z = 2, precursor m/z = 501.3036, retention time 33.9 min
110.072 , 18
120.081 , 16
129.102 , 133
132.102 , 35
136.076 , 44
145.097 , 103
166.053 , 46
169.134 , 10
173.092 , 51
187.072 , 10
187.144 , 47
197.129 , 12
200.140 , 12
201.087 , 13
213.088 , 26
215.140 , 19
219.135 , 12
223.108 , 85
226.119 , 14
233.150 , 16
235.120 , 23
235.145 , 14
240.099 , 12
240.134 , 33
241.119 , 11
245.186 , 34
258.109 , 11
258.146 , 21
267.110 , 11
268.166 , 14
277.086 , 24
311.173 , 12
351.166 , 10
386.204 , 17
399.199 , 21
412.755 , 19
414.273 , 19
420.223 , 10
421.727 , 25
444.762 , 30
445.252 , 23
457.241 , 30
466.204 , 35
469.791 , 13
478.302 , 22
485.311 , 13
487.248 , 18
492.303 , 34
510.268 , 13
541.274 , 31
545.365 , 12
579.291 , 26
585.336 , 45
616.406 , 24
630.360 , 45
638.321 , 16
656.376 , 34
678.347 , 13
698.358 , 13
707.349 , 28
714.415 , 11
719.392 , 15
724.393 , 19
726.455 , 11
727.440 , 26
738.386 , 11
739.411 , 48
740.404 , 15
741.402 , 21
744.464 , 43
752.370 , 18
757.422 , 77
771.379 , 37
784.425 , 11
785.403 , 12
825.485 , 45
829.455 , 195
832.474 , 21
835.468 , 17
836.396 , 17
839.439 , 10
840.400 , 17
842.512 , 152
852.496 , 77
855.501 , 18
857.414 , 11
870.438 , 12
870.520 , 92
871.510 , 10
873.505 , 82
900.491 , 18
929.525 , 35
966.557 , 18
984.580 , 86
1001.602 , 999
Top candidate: KEQAKATLL (0.99)
Formula: C44H80N12O14
Precursor mass error: +0.9 ppm
Explained intensity: 44%
Bond coverage: 8 of 8
What each peak is: p (1001.602), y(8) (873.505), b(8)-H2O (852.496), b(7) (757.422), b(7)-H2O (739.411), b(5) (585.336), y(7) (744.464), y(1) (132.102), p-H2O²⁺ (492.303), y(2) (245.186), b(6) (656.376), b(2)-H2O (240.134), b(4) (457.241), y(7)-NH3 (727.440), y(6) (616.406), b(2) (258.146), internal KATL (414.273), y(8)-H2O (855.501), b(3) (386.204), y(5) (545.365), b(2)-NH3 (241.119), y(7)-H2O (726.455)

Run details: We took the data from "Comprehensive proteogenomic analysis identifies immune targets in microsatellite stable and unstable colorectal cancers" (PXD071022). Sample source (organism): Homo sapiens. Recorded for this sample: material: primary tumor tissue (large intestine); clinical group: colorectal adenocarcinoma; extract: HLA class I peptides (W6/32 immunoprecipitation). The peptides were measured without protease digestion. Instrument | Orbitrap Ascend.